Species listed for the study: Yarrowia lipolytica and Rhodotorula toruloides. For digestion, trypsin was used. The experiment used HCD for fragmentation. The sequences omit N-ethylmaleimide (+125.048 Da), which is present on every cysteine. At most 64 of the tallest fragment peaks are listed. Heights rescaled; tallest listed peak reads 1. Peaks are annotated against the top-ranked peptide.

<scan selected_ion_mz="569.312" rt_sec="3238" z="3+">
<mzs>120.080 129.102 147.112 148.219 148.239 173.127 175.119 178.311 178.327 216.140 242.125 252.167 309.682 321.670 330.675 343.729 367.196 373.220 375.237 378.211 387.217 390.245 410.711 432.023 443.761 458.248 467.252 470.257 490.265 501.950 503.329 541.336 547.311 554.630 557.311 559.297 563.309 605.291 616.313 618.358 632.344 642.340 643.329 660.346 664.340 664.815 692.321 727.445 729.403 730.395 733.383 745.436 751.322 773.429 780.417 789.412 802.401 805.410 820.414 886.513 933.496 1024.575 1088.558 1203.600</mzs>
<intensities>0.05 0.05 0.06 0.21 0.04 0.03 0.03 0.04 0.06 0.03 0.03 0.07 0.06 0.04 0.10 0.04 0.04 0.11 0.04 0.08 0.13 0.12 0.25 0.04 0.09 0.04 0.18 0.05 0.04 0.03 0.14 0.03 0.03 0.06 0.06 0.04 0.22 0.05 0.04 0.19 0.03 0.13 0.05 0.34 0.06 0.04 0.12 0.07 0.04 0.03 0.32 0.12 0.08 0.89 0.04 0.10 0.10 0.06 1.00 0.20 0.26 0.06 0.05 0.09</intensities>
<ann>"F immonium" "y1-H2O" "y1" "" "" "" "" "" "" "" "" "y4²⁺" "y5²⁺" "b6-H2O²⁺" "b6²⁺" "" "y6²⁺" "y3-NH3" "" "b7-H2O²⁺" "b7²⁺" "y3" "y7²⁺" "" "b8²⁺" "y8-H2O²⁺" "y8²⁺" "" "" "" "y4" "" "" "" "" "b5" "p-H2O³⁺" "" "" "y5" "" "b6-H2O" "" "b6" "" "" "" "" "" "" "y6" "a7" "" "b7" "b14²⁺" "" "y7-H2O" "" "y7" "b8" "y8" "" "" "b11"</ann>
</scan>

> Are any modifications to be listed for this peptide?
No modification to report.

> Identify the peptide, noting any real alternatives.
* TGRPFTLLSDDLSRK, probability 0.99

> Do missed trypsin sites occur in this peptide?
1; cleavage was missed after R14.